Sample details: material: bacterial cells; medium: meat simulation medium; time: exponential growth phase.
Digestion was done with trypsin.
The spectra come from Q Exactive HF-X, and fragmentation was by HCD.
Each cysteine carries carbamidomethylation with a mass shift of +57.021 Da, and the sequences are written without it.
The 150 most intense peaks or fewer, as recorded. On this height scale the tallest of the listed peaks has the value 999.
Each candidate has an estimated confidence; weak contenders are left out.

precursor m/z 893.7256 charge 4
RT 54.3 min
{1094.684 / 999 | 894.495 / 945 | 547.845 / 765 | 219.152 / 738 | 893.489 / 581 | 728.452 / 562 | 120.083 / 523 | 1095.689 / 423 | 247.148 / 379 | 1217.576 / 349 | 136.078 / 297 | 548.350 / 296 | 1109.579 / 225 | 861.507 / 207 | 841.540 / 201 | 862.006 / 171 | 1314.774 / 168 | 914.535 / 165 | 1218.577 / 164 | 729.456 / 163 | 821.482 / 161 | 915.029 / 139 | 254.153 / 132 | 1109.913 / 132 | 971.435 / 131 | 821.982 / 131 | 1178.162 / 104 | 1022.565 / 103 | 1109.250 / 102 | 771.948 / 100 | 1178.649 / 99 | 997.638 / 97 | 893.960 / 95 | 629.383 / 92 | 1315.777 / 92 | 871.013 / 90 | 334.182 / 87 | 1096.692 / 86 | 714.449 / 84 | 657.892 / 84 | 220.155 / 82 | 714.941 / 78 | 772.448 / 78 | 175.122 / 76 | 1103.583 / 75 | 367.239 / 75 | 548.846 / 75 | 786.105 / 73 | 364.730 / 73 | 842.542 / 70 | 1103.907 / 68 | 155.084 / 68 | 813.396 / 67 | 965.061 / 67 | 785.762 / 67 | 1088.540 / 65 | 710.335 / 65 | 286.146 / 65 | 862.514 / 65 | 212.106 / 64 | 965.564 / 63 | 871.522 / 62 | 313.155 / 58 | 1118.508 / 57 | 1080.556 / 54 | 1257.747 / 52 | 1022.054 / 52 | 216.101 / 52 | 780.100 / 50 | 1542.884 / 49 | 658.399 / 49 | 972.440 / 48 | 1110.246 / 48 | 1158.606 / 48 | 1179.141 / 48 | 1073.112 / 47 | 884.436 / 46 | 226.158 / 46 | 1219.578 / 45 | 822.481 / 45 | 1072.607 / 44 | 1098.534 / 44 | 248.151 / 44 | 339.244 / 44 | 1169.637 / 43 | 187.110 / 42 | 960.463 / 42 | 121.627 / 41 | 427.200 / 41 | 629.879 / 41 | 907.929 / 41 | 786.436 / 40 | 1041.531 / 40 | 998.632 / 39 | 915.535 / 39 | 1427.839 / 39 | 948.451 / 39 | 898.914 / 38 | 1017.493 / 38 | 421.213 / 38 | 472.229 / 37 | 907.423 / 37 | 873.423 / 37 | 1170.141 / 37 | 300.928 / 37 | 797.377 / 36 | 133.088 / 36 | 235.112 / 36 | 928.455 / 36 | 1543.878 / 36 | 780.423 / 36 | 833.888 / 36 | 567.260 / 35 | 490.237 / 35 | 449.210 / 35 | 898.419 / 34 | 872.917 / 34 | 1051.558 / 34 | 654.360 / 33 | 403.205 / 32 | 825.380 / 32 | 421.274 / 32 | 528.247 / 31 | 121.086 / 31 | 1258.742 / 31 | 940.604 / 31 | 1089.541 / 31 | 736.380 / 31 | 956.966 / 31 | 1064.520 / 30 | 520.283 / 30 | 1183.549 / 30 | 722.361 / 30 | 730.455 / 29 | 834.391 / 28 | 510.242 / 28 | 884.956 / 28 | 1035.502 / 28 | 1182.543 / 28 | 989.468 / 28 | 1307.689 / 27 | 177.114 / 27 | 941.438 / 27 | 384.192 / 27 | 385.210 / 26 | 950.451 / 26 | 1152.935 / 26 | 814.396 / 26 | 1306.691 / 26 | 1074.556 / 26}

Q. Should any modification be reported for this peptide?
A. Nope.

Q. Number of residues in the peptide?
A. 34 residues long.

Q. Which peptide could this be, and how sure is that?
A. VFSSSPAHFGAEPNTNTSVVDLGYPGVLPTLNKR, confident

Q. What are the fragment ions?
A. 120.083 is imm F | 121.086 is imm F 13C | 136.078 is imm Y | 155.084 is int PG | 175.122 is y1 | 187.110 is int SV | 212.106 is int PN | 216.101 is int NT | 219.152 is a2 | 220.155 is a2 13C | 235.112 is int FS | 247.148 is b2 | 248.151 is b2 13C | 254.153 is int PGV | 286.146 is int DLG | 313.155 is int PNT | 334.182 is b3 | 364.730 is y6^2 | 367.239 is int PGVL | 403.205 is b4-18 | 421.213 is b4 | 421.274 is y7^2 | 427.200 is int PNTN | 449.210 is int DLGY | 490.237 is b5-18 | 528.247 is int PNTNT | 547.845 is y10^2 | 548.350 is y10^2 13C | 548.846 is y10^2 13C2 | 629.383 is y11^2 | 629.879 is y11^2 13C | 657.892 is y12^2 | 658.399 is y12^2 13C | 728.452 is y6 | 729.456 is y6 13C | 730.455 is y6 13C2 | 771.948 is y14^2 | 772.448 is y14^2 13C | 785.762 is y22^3 | 813.396 is b8 | 814.396 is b8 13C | 821.482 is y15^2 | 821.982 is y15^2 13C | 822.481 is y15^2 13C2 | 841.540 is y7 | 842.542 is y7 13C | 871.013 is y16^2 | 871.522 is y16^2 13C | 872.917 is b17^2 | 873.423 is b17^2 13C | 907.423 is b18-18^2 | 907.929 is b18-18^2 13C | 914.535 is y17^2 | 915.029 is y17^2 13C | 915.535 is y17^2 13C2 | 940.604 is y8 | 956.966 is b19-18^2 | 960.463 is b9 | 965.061 is y18^2 | 965.564 is y18^2 13C | 997.638 is y9 | 1017.493 is b10 | 1072.607 is y20^2 | 1073.112 is y20^2 13C | 1088.540 is b11 | 1089.541 is b11 13C | 1094.684 is y10 | 1095.689 is y10 13C | 1096.692 is y10 13C2 | 1109.250 is y32^3 | 1109.579 is y32^3 13C | 1109.913 is y32^3 13C2 | 1110.246 is y32^3 13C3 | 1169.637 is y22-17^2 | 1170.141 is y22-17^2 13C | 1178.162 is y22^2 | 1217.576 is b12 | 1218.577 is b12 13C | 1219.578 is b12 13C2 | 1257.747 is y11 | 1258.742 is y11 13C | 1306.691 is y25^2 | 1314.774 is y12 | 1315.777 is y12 13C | 1427.839 is y13 | 1542.884 is y14 | 1543.878 is y14 13C

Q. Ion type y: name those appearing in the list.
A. y1, y6, y7, y8, y9, y10, y11, y12, y13, y14, y15, y16, y17, y18, y20, y22, y25 and y32.

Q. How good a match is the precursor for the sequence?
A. That is an error of +17.5 ppm, since the calculated m/z is 893.7100.

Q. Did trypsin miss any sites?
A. It contains 1, located after K33.